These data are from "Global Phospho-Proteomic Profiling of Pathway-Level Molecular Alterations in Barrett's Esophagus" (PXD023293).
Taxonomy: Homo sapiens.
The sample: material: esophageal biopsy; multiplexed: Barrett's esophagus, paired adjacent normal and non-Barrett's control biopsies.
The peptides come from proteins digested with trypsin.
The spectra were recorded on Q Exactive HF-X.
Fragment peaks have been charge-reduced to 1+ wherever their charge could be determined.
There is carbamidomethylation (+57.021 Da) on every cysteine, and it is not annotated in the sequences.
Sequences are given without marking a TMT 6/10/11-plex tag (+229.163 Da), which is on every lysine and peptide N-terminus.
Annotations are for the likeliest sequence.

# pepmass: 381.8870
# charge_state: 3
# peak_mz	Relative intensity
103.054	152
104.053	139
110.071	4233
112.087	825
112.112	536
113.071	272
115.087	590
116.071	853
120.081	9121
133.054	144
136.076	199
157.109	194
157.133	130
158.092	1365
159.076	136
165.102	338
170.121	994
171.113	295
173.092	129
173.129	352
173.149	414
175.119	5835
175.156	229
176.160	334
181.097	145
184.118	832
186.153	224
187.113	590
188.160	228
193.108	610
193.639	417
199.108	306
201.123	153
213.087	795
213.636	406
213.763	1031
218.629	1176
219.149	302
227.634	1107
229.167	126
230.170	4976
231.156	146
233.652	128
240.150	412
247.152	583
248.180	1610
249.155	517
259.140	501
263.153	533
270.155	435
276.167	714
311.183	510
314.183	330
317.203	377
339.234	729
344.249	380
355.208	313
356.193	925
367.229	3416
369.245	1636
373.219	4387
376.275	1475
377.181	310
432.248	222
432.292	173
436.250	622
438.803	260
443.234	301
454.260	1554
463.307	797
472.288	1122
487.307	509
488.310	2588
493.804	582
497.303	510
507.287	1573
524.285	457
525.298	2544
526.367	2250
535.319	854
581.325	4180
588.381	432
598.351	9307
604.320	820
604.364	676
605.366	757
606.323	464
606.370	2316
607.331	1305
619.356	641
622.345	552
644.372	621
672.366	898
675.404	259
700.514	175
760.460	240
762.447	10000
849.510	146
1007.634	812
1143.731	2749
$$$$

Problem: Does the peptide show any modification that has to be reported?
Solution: No, none.

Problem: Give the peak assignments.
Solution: 175.119: y1+ +R; 276.167: y2+ +T; 373.219: y3+ +P; 187.113: y3++; 472.288: y4+ +V; 619.356: y5+ +F; 367.229: b1+ +H; 184.118: b1++; 454.260: b2+ +S; 227.634: b2++; 525.298: b3+ +A; 263.153: b3++; 672.366: b4+ +F; 157.109: y1-H2O+; 158.092: y1-NH3+; 259.140: y2-NH3+; 355.208: y3-H2O+; 356.193: y3-NH3+; 436.250: b2-H2O+; 218.629: b2-H2O++; 507.287: b3-H2O+; 339.234: a1+; 497.303: a3+; 644.372: a4+; 110.071: H immonium; 112.087: R-NH3 immonium; 120.081: F immonium; 230.170: whole tag

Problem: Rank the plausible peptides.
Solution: HSAFVPTR
Probability correct: 0.99

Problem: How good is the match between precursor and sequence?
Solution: Error -0.7 ppm vs. calculated m/z 381.8873.

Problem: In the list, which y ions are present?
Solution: y1, y2, y3, y4 and y5.

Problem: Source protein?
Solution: Insulin receptor substrate 1 (IRS1, P35568), residues 573 to 580.